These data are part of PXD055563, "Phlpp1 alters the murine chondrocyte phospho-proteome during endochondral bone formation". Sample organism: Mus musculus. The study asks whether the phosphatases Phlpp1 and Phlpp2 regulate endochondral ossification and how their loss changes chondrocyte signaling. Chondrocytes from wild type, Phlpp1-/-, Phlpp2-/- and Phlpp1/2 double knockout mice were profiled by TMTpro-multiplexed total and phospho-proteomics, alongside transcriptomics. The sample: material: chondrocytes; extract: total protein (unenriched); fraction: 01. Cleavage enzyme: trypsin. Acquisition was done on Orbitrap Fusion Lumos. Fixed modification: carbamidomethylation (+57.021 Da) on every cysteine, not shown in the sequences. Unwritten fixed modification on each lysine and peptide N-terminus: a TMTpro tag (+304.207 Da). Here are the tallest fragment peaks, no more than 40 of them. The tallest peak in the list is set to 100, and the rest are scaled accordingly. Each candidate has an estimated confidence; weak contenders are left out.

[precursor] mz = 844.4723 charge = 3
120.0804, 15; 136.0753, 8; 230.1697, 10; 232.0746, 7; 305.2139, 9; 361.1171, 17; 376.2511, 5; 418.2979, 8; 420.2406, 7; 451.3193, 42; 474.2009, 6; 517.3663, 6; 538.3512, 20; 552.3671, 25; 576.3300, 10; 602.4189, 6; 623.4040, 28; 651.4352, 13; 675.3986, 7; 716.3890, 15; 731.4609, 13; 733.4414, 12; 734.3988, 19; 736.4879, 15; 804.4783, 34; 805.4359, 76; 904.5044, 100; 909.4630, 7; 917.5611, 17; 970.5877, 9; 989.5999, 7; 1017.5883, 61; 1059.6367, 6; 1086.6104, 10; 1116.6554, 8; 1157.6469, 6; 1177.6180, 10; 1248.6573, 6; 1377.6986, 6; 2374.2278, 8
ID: DGVSAAVICAELASFLATK
Est. probability: 99%
PTMs: only the fixed ones | Molecular formula: C100[13C]14H189N23[15N]4O34S | Error: -0.4 ppm | Cleavages seen: 14 of 18 | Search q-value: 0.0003 | Measured neutral mass: 2530.395 Da
Interpreted peaks:
y1: 451.32
y2: 552.37
y3: 623.40
y4: 736.49
y6: 970.59
b1: 420.24
b3: 576.33
b5: 734.40
b6: 805.44
b7: 904.50
b8: 1017.59
b9: 1177.62
b10: 1248.66
b11: 1377.70
b5-H2O: 716.39
a8: 989.60
internal CA: 232.07
internal CAE: 361.12
internal ICAE: 474.20
Imm-F: 120.08
whole tag: 305.21
Probable co-eluting peptide: LVSEAIAAGIFNDLGSGSNIDLCVISK [z=4] - b2 517.37, y2 538.35, y3 651.44, b4 733.44, b5 804.48, b6 917.56, b8 1059.64, b9 1116.66